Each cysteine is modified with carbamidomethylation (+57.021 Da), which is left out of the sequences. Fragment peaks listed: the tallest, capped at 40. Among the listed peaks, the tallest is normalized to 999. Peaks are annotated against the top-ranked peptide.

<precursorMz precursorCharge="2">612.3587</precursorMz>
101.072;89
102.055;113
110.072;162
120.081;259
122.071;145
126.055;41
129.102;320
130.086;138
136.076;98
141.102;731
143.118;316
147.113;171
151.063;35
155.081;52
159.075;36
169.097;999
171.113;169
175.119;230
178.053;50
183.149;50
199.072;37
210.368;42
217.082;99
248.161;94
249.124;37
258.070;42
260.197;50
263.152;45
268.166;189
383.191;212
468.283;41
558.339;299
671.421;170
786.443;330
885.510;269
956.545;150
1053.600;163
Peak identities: 175.119 is y1 +R, 558.339 is y6, 671.421 is y7 +L, 786.443 is y8 +D, 885.510 is y9 +V, 956.545 is y10 +A, 1053.600 is y11 +P, 171.113 is b2 +AV, 268.166 is b3 +P, 143.118 is a2, 383.191 is int PAVD
Sequence: AVPAVDLGAAAIR [secure]
Modifications: none
Calculated mass: 1222.7034 Da
Explained intensity: 39%
Bond coverage: 7 of 12
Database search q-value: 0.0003
From protein: Acetyl-CoA acetyltransferase (H16_A1713, Q0K0C1)
Position in protein: 25-37
Protein's organism: Cupriavidus necator
Neutral mass: 1222.703 Da

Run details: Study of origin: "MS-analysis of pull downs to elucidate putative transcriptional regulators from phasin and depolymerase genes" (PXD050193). The origin of the sample is Cupriavidus necator H16. Experimental condition: strain: Re2058/pCB113 (derived from H16); material: promoter pull-down eluate from crude protein extract; medium: mineral salts medium with canola oil and urea; treatment: promoter DNA pull-down. Proteolytic enzyme: trypsin. Recorded on Q Exactive HF. These are deconvoluted peaks, so an ion of higher charge, the precursor included, can appear at its 1+ m/z.